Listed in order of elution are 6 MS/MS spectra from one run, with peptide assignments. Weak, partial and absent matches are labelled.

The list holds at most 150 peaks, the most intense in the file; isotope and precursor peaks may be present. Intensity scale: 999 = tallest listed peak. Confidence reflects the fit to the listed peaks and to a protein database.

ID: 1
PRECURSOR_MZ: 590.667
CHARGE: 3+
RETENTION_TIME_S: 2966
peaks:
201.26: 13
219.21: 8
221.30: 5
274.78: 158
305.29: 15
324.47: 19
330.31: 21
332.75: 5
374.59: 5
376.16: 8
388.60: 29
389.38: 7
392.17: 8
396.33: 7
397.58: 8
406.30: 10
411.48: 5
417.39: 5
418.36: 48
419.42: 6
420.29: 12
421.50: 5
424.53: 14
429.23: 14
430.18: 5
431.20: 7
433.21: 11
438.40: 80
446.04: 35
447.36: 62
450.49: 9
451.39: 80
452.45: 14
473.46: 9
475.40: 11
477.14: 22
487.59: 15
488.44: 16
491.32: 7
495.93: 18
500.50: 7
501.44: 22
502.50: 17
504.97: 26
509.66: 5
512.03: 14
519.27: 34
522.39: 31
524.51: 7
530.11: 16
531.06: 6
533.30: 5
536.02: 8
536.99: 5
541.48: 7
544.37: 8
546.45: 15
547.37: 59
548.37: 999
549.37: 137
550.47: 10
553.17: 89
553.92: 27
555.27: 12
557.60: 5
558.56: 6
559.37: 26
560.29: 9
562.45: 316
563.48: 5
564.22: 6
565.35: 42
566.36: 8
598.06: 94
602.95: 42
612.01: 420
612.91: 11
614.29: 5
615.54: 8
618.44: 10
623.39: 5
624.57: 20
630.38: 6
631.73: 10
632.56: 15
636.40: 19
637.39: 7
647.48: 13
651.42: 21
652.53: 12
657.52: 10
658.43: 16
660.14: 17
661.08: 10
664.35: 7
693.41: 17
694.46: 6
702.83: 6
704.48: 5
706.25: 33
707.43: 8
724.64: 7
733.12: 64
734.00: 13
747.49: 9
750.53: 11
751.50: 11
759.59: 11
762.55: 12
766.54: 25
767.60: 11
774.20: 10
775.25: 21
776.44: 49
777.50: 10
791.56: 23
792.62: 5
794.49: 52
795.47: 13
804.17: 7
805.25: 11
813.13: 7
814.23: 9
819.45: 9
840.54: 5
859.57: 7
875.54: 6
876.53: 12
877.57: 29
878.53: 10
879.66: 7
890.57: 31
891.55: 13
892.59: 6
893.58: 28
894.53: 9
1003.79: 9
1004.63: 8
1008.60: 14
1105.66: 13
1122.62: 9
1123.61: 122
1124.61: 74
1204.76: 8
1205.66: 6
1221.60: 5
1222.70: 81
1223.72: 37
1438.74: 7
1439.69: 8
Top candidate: (itraq8)-IM(ox)AGTVDDVPK(itraq8), 99%
Mods: an iTRAQ 8-plex tag on the N-terminus, oxidation on M2 and an iTRAQ 8-plex tag on K11
Calculated monoisotopic mass: 1768.9854 Da
Cleavage: one end was not made by the enzyme
Explained peaks:
  274.78 y2++
  418.36 b1+
  419.42 b1+ isotope
  438.40 b6-H2O++
  447.36 b6++
  451.39 y1+
  452.45 y1+ isotope
  504.97 b7++
  547.37 b2-H2O+
  548.37 y2+
  549.37 y2+ isotope
  553.17 b8-H2O++
  562.45 b8++
  565.35 b2+
  566.36 b2+ isotope
  602.95 b9-H2O++
  612.01 b9++
  651.42 b10-H2O++
  776.44 b5-H2O+
  777.50 b5-H2O+ isotope
  794.49 b5+
  795.47 b5+ isotope
  877.57 y5+
  878.53 y5+ isotope
  893.58 b6+
  894.53 b6+ isotope
  1123.61 b8+
  1124.61 b8+ isotope
  1222.70 b9+
  1223.72 b9+ isotope

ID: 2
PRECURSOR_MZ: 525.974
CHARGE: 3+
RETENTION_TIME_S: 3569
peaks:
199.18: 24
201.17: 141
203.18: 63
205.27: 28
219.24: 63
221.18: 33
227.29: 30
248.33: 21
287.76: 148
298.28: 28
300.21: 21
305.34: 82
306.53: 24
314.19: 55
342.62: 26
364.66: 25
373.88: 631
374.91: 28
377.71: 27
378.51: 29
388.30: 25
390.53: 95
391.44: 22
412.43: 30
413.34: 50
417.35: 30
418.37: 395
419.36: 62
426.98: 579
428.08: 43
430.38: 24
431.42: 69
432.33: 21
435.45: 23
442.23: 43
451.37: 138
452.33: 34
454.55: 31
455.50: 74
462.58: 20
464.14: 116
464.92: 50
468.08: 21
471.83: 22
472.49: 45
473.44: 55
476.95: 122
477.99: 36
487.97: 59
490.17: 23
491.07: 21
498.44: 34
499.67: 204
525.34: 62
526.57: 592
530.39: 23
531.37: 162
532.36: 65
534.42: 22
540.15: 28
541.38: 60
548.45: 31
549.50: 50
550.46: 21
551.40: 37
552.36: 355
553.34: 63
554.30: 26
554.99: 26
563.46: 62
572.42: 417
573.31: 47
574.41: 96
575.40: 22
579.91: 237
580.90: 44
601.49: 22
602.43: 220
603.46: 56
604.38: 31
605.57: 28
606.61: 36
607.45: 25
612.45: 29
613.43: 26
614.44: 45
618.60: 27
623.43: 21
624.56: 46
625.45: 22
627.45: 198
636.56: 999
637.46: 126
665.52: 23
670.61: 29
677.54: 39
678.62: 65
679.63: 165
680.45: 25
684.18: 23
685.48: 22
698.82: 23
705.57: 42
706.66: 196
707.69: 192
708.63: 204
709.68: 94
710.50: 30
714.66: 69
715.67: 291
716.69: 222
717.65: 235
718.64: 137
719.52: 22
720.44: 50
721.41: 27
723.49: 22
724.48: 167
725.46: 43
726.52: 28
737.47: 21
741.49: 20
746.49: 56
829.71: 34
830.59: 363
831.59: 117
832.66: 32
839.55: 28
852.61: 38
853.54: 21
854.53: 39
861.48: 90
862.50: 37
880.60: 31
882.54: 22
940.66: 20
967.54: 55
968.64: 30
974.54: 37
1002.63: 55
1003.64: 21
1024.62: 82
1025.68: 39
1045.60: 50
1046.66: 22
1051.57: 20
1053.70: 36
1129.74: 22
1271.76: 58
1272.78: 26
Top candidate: (itraq8)-IIALDGDTK(itraq8), carrying a sodium ion in place of a proton (+21.982 Da) at an undetermined site, 90%
Explained peaks:
  418.37 b1+
  419.36 b1+ isotope
  426.98 b5++
  451.37 y1+
  452.33 y1+ isotope
  531.37 b2+
  532.36 b2+ isotope
  534.42 y2-H2O+
  552.36 y2+
  553.34 y2+ isotope
  574.41 a3+
  579.91 y8++
  602.43 b3+
  603.46 b3+ isotope
  715.67 b4+
  724.48 y4+
  725.46 y4+ isotope
  852.61 b5+
  853.54 b5+ isotope
  861.48 y5+
  862.50 y5+ isotope
  974.54 y6+
  1024.62 b7+
  1025.68 b7+ isotope
  1045.60 y7+
  1046.66 y7+ isotope

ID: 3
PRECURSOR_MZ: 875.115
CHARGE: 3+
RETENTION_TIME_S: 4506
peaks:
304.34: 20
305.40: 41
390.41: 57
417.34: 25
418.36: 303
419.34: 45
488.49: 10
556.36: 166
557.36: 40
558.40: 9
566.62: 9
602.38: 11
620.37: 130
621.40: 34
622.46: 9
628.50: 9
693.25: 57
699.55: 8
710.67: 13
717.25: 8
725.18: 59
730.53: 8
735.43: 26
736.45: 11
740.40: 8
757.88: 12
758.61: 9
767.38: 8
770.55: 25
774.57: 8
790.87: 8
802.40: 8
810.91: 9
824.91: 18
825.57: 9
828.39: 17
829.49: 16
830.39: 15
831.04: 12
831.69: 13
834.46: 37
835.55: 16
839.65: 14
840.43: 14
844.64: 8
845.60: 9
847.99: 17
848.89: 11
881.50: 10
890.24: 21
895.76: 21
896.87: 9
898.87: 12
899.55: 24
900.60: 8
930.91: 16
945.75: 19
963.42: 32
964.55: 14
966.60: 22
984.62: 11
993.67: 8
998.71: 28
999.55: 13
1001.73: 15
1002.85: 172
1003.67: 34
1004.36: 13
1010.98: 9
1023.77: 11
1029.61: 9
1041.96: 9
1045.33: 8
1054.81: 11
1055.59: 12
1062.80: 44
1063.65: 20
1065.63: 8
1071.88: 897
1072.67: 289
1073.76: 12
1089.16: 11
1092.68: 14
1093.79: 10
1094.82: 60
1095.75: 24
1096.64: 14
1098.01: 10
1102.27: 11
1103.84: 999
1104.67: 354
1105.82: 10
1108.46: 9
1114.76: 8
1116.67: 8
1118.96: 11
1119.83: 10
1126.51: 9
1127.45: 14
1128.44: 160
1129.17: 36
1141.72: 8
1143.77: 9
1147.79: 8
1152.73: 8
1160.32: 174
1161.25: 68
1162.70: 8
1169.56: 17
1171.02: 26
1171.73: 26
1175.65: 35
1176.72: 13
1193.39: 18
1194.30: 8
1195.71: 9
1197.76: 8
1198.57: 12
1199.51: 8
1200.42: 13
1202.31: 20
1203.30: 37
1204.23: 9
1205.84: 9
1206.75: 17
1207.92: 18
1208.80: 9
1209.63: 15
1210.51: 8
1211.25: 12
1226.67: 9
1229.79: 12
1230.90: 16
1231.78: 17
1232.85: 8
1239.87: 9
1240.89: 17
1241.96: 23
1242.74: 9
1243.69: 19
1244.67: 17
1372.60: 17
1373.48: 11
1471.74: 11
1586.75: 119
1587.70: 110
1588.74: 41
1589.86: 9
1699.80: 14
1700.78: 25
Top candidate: (itraq8)-IPLAEW(diox)ESRIEEVDAQM(ox)VR, 85%
Mods: an iTRAQ 8-plex tag on the N-terminus, dioxidation on W6 and oxidation on M17
Calculated monoisotopic mass: 2622.3266 Da
Explained peaks:
  390.41 a1+
  418.36 b1+
  419.34 b1+ isotope
  620.37 y5+
  621.40 y5+ isotope
  725.18 y12++
  735.43 y6+
  736.45 y6+ isotope
  834.46 y7+
  835.55 y7+ isotope
  895.76 b12++
  963.42 y8+
  964.55 y8+ isotope
  998.71 y16++
  1002.85 b14++
  1103.84 y18++

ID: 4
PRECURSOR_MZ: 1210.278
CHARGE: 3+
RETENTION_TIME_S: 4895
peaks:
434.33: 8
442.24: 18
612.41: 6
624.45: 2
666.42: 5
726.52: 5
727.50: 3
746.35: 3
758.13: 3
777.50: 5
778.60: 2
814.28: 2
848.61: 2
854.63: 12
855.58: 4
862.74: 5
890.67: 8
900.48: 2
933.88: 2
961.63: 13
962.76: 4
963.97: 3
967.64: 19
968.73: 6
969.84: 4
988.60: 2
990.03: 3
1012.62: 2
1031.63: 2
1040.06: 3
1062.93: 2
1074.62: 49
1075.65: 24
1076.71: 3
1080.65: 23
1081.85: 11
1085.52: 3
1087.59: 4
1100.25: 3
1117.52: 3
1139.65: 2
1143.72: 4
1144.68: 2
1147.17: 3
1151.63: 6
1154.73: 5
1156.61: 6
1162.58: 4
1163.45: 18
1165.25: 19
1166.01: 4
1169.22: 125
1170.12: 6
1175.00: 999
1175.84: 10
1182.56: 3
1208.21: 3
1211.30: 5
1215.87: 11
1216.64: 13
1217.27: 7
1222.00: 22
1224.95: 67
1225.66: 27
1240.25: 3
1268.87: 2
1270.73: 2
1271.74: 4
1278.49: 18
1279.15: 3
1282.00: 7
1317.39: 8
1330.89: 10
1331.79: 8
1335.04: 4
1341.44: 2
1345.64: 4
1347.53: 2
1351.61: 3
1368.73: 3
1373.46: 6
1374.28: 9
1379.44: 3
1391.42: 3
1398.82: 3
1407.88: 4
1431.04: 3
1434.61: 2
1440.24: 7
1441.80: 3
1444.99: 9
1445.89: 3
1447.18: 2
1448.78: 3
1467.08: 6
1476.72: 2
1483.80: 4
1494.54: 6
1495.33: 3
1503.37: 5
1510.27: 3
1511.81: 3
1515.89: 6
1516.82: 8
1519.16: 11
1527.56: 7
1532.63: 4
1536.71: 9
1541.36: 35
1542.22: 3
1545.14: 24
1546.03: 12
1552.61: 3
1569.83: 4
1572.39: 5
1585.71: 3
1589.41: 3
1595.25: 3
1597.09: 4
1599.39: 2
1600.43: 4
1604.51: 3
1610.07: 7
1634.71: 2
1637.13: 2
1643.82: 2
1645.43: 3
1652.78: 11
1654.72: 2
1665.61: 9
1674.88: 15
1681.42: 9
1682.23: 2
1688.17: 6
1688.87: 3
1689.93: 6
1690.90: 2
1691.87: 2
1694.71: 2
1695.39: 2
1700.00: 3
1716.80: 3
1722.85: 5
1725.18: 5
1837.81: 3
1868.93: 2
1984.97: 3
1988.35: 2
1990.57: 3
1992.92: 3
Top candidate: (itraq8)-ETGANLAIC(cam)QWGFDDEAN(deam)HLLLQNGLPAVR with an M+1 precursor, 50% or (itraq8)-ETGANLAIC(cam)QWGFDDEANHLLLQNGLPAVR with an M+2 precursor, 25% or (itraq8)-ETGANLAIC(cam)Q(deam)WGFDDEANHLLLQNGLPAVR with an M+1 precursor, 10%
Explained peaks (top candidate):
  1074.62 b8+
  1075.65 b8+ isotope
  1080.65 y10+

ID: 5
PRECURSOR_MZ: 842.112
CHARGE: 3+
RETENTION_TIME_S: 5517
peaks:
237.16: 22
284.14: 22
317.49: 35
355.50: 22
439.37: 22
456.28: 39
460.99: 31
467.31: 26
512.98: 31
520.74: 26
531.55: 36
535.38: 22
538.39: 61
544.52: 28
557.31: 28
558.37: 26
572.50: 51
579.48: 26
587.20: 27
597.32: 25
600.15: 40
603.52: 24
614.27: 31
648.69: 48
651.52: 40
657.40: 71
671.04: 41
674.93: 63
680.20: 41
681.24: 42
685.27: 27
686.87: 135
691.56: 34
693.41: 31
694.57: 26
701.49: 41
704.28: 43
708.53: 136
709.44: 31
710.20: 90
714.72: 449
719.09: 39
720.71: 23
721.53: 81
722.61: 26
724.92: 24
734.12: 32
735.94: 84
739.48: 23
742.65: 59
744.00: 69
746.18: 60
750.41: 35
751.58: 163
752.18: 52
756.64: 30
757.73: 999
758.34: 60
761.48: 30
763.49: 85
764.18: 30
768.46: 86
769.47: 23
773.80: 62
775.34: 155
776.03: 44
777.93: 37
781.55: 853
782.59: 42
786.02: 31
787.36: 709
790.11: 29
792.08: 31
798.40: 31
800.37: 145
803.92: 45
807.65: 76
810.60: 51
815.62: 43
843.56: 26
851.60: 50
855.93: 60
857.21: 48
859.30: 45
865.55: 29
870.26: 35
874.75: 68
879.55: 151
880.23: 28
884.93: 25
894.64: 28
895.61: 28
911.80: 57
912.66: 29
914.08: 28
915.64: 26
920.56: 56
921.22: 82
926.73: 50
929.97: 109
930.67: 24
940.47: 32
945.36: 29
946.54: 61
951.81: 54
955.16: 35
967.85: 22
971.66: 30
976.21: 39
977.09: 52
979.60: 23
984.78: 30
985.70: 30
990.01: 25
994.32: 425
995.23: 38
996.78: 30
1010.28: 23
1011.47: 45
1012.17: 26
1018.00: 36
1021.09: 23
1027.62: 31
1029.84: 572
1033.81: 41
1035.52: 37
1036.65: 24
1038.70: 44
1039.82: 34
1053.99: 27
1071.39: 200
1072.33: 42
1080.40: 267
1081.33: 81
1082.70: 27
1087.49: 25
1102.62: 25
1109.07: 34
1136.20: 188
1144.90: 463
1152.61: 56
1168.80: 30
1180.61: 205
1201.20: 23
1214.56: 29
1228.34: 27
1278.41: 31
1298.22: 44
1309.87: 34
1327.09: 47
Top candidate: (itraq8)-ILYLINQGEHLGTTEATEAF, 99%
Mods: an iTRAQ 8-plex tag on the N-terminus
Calculated monoisotopic mass: 2523.3164 Da
Cleavage: one end was not made by the enzyme
Explained peaks:
  237.16 y2+
  467.31 y4+
  768.46 y7+
  769.47 y7+ isotope
  800.37 b11++
  929.97 b14++
  994.32 b15++
  1029.84 b16++
  1080.40 b17++
  1144.90 b18++
  1180.61 b19++

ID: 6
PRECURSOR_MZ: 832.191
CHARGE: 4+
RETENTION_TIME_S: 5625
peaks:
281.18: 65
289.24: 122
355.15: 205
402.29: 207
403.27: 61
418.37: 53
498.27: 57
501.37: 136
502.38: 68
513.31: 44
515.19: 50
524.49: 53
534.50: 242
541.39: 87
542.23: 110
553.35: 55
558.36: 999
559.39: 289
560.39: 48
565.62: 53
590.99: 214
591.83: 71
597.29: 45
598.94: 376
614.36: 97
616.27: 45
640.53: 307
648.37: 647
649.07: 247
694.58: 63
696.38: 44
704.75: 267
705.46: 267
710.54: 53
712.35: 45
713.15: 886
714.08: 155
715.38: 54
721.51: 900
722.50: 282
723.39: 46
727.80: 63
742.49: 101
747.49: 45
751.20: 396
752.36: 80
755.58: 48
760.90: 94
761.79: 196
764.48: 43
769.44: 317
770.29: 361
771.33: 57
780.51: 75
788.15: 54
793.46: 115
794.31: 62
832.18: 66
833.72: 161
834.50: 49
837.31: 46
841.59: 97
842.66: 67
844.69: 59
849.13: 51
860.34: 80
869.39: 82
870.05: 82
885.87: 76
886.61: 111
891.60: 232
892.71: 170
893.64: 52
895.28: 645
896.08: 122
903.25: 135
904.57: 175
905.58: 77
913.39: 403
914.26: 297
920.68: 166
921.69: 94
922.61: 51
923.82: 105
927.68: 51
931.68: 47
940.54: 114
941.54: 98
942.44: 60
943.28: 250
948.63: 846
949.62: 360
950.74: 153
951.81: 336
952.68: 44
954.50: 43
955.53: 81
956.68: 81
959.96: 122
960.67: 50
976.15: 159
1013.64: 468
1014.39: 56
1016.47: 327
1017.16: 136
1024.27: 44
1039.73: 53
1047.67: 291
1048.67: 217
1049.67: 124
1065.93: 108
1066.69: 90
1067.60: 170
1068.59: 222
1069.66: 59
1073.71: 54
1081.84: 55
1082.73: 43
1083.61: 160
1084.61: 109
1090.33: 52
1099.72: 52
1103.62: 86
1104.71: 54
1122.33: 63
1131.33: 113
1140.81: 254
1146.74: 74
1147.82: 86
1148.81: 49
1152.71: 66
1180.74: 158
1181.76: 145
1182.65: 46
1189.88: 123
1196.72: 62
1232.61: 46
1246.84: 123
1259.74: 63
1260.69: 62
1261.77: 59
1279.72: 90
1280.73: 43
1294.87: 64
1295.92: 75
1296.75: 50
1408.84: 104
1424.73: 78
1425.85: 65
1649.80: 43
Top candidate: (itraq8)-LM(ox)EP(ox)IYLVEIQC(cam)PEQVVGGIYGVLNR, 65%
Explained peaks:
  289.24 y2+
  402.29 y3+
  403.27 y3+ isotope
  418.37 b1+
  501.37 y4+
  541.39 y5-NH3+
  558.36 y5+
  559.39 y5+ isotope
  598.94 b7++
  694.58 b3+
  713.15 b9++
  721.51 y6+
  722.50 y6+ isotope
  751.20 y14++
  891.60 y8+
  892.71 y8+ isotope
  895.28 y16++
  920.68 b5+
  921.69 b5+ isotope
  948.63 y9+
  949.62 y9+ isotope
  951.81 y17++
  1016.47 y18++
  1047.67 y10+
  1048.67 y10+ isotope
  1065.93 y19++
  1083.61 b6+
  1084.61 b6+ isotope
  1122.33 y20++
  1131.33 b16-H2O++
  1146.74 y11+
  1180.74 b17-H2O++
  1189.88 b17++
  1196.72 b7+
  1246.84 b19++
  1295.92 b8+
  1296.75 b8+ isotope
  1424.73 b9+
  1425.85 b9+ isotope

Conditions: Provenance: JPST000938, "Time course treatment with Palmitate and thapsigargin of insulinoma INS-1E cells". This sample is of Rattus rattus origin. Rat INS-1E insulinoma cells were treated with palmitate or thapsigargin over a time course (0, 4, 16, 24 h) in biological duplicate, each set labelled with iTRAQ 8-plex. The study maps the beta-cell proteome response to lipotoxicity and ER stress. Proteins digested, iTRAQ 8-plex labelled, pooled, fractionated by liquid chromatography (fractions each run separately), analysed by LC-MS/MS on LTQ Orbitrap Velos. Recorded for this sample: material: INS-1E insulinoma cells; strain: INS-1E. Proteins were subjected to digestion with trypsin. These are CID spectra acquired on LTQ Orbitrap Velos. Fragment m/z values are accurate only to about 0.5.